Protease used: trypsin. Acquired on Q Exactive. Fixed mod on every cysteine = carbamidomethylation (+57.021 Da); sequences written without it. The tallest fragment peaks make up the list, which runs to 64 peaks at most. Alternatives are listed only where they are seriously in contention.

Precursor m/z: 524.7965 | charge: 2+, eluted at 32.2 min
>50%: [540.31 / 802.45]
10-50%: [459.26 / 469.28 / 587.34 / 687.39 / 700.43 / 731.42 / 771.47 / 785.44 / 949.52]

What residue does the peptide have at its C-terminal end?
Phenylalanine (F).

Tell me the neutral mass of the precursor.
Neutral mass = 2 × (m/z − 1.00728) = 1047.578 Da.

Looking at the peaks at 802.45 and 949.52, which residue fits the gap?
The step is 147.07; phenylalanine (F) has residue mass 147.07 and matches it.

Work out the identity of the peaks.
459.26 = y4; 731.42 = y7; 802.45 = y8; 949.52 = y9; 687.39 = b7

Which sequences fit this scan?
1) VFASGKPVPF	secure